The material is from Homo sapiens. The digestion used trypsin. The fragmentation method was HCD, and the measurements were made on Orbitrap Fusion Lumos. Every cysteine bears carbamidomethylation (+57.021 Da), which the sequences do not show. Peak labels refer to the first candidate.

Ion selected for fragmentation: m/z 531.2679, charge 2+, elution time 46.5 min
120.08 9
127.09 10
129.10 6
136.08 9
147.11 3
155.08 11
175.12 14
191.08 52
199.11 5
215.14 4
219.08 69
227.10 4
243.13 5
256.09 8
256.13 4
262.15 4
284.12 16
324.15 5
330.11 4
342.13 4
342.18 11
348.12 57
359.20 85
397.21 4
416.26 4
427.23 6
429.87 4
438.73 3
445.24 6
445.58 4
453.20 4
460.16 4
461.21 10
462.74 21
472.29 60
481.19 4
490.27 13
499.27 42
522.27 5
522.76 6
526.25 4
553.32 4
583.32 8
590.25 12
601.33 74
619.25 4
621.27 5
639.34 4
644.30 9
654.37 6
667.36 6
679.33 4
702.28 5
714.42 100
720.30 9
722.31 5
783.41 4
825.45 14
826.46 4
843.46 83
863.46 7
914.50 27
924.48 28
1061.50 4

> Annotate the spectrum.
y1 +R = 175.12, y2 +S = 262.15, y3 +P = 359.20, y4 +I = 472.29, y5 +E = 601.33, y6 +L = 714.42, y7 +E = 843.46, y8 +A = 914.50, b2 +M[+15.9949]A = 219.08, b3 +E = 348.12, b4 +L = 461.21, b5 +E = 590.25, y3-17 = 342.18, y5-18 = 583.32, y7-18 = 825.45, b2-64 = 155.08, b3-64 = 284.12, b3-18 = 330.11, b4-64 = 397.21, b5-64 = 526.25, b6-64 = 639.34, a2 = 191.08, precursor-64(2+) = 499.27, precursor-18(2+) = 522.27, precursor-17(2+) = 522.76, int. EL-28 = 215.14, int. EL = 243.13

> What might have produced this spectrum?
M[+15.9949]AELEIPSR
Probability: 99%

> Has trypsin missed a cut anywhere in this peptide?
None present.

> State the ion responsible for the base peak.
The peak at m/z 714.42 is y6: the last 6 residues (LEIPSR), charge 1+.